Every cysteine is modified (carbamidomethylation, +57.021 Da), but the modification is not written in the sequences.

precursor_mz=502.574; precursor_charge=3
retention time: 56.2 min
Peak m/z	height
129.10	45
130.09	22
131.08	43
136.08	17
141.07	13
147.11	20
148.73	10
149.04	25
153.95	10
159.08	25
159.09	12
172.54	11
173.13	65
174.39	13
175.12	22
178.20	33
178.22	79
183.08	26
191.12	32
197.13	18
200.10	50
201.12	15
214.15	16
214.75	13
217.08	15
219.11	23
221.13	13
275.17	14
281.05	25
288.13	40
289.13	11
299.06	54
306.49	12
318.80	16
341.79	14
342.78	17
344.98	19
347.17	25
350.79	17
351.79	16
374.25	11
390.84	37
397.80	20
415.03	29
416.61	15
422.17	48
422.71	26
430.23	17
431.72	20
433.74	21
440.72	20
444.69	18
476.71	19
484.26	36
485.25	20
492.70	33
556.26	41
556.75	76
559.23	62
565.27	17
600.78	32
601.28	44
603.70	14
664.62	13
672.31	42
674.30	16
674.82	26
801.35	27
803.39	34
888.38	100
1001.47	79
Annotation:
| m/z | ion |
|---|---|
| 129.10 | y1-H2O |
| 130.09 | y1-NH3 |
| 131.08 | a2 |
| 141.07 | b2-H2O |
| 147.11 | y1 |
| 159.08 | b2 |
| 288.13 | b3-H2O |
| 347.17 | internal-FAQ |
| 422.17 | y3 |
| 444.69 | y7++ |
| 556.26 | y9-H2O++ |
| 556.75 | y9-NH3++ |
| 559.23 | y4 |
| 565.27 | y9++ |
| 600.78 | y10++ |
| 601.28 | y10++ isotope |
| 672.31 | y5 |
| 801.35 | y6 |
| 888.38 | y7 |
| 1001.47 | y8 |
Ranked matches:
- GTFAQLSELHCDK	0.99
Mods: only the fixed ones; Molecular formula: C64H100N18O22S; Explained intensity: 41%; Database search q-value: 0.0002; Neutral mass: 1504.700 Da

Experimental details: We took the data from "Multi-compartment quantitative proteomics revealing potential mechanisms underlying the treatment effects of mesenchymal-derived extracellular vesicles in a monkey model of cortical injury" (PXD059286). The sample was taken from Macaca mulatta. Sample details: material: depleted plasma; health: cortical injury of primary motor cortex; time: 14 days after injury (before second infusion). Cleavage enzyme: trypsin. The fragmentation method was HCD, and the measurements were made on Orbitrap Fusion Lumos.